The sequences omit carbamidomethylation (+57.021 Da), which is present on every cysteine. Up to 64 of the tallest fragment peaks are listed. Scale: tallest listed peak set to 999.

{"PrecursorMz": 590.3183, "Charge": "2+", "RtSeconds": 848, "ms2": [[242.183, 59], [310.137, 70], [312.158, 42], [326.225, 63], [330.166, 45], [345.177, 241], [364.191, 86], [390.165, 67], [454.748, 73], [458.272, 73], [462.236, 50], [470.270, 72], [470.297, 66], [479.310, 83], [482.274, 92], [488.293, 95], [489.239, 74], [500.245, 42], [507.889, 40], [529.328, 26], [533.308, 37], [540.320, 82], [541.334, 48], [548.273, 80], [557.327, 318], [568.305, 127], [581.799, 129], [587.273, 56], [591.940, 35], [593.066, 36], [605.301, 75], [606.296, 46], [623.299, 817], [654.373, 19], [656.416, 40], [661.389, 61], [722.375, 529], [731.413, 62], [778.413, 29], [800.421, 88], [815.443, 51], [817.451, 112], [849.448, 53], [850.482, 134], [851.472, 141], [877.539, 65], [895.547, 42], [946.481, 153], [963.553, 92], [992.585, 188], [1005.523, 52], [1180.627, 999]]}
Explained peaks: 623.299: y5 | 312.158: y5²⁺ | 722.375: y6 +V | 850.482: y7 +K | 963.553: y8 +L | 482.274: y8²⁺ | 330.166: b3 +DTL | 557.327: b5 +KV | 654.373: b6 +P | 817.451: b7 +Y | 946.481: b8 +E | 345.177: y3-H2O | 605.301: y5-H2O | 800.421: b7-NH3 | 581.799: p-NH3²⁺ | 390.165: int. PYE
Likeliest peptide: DTLKVPYESK (almost certain)
Molecular formula: C53H86N12O18
Theoretical neutral mass: 1178.6183 Da
Precursor error: +3.2 ppm
Explained intensity: 47%
Residues whose order the peaks leave open: D1-T2, S9-K10

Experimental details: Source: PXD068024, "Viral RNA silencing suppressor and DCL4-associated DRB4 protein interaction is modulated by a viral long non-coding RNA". Sample species: Nicotiana benthamiana. Sample conditions: material: leaf; treatment: TurboID-EYFP-p14 (bait); extract: streptavidin enrichment of biotinylated proteins; dose: 200 µM biotin; time: 40 h post-infiltration plus 6 h biotin; method: timsTOF Pro 2, DDA. The digestion used trypsin.